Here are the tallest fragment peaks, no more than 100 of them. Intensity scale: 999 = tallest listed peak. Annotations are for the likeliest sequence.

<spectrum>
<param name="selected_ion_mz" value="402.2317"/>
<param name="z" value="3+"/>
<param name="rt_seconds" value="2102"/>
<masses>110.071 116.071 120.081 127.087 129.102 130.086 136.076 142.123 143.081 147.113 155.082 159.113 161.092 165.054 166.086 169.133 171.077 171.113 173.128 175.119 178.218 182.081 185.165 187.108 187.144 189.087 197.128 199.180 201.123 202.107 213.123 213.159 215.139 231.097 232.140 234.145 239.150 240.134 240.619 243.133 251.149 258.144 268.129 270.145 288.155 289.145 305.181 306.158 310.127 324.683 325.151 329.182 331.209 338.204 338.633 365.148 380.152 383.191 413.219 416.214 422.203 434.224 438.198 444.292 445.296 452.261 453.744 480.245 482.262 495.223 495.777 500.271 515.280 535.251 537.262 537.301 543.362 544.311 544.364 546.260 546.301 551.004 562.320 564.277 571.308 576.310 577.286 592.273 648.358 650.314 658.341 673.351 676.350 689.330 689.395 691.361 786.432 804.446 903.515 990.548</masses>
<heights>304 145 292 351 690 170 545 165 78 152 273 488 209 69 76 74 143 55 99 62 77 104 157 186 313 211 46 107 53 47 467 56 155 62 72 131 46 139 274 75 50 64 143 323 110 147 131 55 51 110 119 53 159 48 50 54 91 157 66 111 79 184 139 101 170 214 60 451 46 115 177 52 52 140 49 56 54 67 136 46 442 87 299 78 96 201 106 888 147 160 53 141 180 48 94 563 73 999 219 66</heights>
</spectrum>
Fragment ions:
129.102 y_1-H2O
130.086 y_1-NH3
147.113 y_1
187.144 a_2
197.128 b_2-H2O
215.139 b_2
234.145 y_2
288.155 y_3-NH3
305.181 y_3
329.182 internal KEA
416.214 y_4-H2O
434.224 y_4
452.261 y_8++
495.777 y_9++
500.271 internal LEKE
537.301 y_10-H2O++
544.311 y_5-H2O
546.301 y_10++
562.320 y_5
673.351 y_6-H2O
691.361 y_6
786.432 y_7-H2O
804.446 y_7
903.515 y_8
990.548 y_9
Peptide call: ITSVLEKEASK
Reliability: 99%
Molecular formula: C52H93N13O19 | Bonds covered: 10 of 10 | Protein match: Peroxisomal bifunctional enzyme (EHHADH, Q08426) | Location: 340-350 | Observed mass: 1203.673 Da | Order not shown by the fragments: none

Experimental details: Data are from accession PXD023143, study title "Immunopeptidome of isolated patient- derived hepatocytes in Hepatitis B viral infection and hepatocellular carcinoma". The sample originates from Homo sapiens. The peptides were not produced by a protease digestion step. The spectra come from Orbitrap Fusion Lumos, and fragmentation was by HCD.